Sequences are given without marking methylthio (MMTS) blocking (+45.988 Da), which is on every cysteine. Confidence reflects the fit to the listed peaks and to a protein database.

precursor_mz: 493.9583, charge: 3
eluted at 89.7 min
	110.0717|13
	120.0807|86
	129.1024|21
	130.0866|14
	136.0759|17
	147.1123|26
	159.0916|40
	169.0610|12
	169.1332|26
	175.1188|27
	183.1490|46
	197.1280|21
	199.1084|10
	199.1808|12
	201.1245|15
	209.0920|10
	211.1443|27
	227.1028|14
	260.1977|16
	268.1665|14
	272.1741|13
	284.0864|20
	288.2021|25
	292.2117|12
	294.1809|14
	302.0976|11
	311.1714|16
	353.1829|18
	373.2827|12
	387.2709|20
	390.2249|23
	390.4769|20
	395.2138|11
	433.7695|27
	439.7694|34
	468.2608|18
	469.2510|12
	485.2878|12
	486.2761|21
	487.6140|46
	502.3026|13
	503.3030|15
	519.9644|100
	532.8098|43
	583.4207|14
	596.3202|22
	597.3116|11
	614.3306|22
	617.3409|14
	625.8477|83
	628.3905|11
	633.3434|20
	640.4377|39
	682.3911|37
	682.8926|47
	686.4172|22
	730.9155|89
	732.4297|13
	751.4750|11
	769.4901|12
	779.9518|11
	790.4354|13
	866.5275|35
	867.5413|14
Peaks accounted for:
m/z 120.0807: Imm-F
m/z 129.1024: y1-H2O
m/z 130.0866: y1-NH3
m/z 147.1123: y1
m/z 209.0920: b2-NH3
m/z 260.1977: y2
m/z 268.1665: int(GPI)
m/z 292.2117: y5++
m/z 373.2827: y3
m/z 433.7695: y8++
m/z 468.2608: b4-H2O
m/z 469.2510: b4-NH3
m/z 486.2761: b4
m/z 583.4207: y5
m/z 596.3202: b5-H2O
m/z 597.3116: b5-NH3
m/z 614.3306: b5
m/z 640.4377: y6
m/z 751.4750: y7-H2O
m/z 769.4901: y7
m/z 866.5275: y8
Peptide call: QPIFQPEGPIILK [0.99]
Modifications: none | Formula: C71H114N16O18 | Calculated mass: 1478.8497 Da | Error: +2.3 ppm | Protein match: Cytochrome P450 3A18 (Cyp3a18, Q64581) | Residues: 480-492 | Observed mass: 1478.853 Da

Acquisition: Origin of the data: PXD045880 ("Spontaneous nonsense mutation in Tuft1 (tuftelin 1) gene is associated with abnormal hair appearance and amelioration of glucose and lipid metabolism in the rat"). Sample origin: Rattus norvegicus. Sample conditions: strain: BXH6 recombinant inbred; material: liver; genotype: Tuft1 nonsense mutant. The protease used was trypsin. The instrument was Orbitrap Exploris 480, and the fragmentation method was HCD.